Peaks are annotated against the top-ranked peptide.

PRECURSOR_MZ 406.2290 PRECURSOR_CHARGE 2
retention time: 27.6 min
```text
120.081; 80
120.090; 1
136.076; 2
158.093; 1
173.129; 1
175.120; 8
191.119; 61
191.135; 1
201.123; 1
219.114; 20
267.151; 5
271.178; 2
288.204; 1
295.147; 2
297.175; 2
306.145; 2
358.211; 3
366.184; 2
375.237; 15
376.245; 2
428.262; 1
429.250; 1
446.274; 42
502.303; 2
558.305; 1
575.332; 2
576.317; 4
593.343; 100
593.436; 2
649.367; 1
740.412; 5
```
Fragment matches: [(175.12, "y1 +R"), (288.20, "y2 +I"), (375.24, "y3 +S"), (446.27, "y4 +A"), (593.34, "y5 +F"), (297.18, "y5^2"), (740.41, "y6 +F"), (219.11, "b2 +AF"), (366.18, "b3 +F"), (158.09, "y1-17"), (271.18, "y2-17"), (358.21, "y3-17"), (428.26, "y4-18"), (429.25, "y4-17"), (575.33, "y5-18"), (576.32, "y5-17"), (191.12, "a2"), (173.13, "internal SI-28"), (201.12, "internal SI"), (267.15, "internal FF-28"), (295.15, "internal FF"), (306.15, "internal FAS"), (120.08, "immonium F")]
Peptide call: AFFASIR, near certain, 99%
Formula: C39H58N10O9
Precursor error: +5.7 ppm
Share of listed intensity explained: 97%
Bonds covered: 6 of 6
Protein: L-glutamate gamma-semialdehyde dehydrogenase (C3Y92_01280, A0A4V0YQD7)
Position in protein: 15-21

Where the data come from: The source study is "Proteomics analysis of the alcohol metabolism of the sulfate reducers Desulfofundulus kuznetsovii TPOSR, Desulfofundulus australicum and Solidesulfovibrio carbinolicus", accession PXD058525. Sample details: material: cells; genotype: wild type; treatment: electron donor: methanol; dose: 20 mM; medium: sulfate basal medium with cobalt and vitamin B12; time: mid-exponential phase. The peptides result from digestion with trypsin. Mass spectrometer Orbitrap Exploris 480, fragmentation HCD.